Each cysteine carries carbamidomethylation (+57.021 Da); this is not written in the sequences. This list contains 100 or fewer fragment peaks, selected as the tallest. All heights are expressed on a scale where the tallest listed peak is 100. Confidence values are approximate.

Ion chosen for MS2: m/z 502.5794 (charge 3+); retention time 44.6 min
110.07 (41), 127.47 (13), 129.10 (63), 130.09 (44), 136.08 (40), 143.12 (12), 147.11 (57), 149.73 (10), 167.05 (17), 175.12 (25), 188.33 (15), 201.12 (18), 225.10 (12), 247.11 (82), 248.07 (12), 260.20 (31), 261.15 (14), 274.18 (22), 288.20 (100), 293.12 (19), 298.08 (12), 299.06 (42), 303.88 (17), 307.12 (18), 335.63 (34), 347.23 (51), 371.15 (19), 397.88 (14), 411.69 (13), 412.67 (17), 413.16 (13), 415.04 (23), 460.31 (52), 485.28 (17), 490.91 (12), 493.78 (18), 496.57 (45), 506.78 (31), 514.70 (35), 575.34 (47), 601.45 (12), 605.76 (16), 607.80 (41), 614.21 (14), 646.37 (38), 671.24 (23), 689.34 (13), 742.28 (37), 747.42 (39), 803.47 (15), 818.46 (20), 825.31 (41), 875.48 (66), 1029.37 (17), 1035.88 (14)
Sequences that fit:
1. QYDSHGATADISLK, very strong
Modified residues: none | Molecular formula: C64H100N18O24 | Calculated monoisotopic mass: 1504.7158 Da | Share of listed intensity explained: 59% | Protein match: Sucrase-isomaltase, intestinal (Mgam, A0A571BF69) | Precursor neutral mass: 1504.716 Da | Order not fixed by the main ion series: D3-S4
Peak annotations: imm H = 110.07 | y1-18 = 129.10 | y1-17 = 130.09 | imm Y = 136.08 | y1 = 147.11 | int IS = 201.12 | int SH = 225.10 | y2 = 260.20 | b5-18^2 = 307.12 | b6-18^2 = 335.63 | y3 = 347.23 | b7-18^2 = 371.15 | y4 = 460.31 | prec-18^3 = 496.57 | y10^2 = 506.78 | b10-18^2 = 514.70 | y5 = 575.34 | y12^2 = 607.80 | b5-17 = 614.21 | y6 = 646.37 | b6-17 = 671.24 | y13^2 = 689.34 | b7-17 = 742.28 | y7 = 747.42 | y8 = 818.46 | y9 = 875.48

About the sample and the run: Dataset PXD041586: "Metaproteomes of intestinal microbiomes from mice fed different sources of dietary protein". Conditions of this sample: strain: C57BL/6J; material: feces; treatment: 20% casein protein diet. Protein cleavage by trypsin. Instrument used: Q Exactive HF. Fragmentation used: HCD.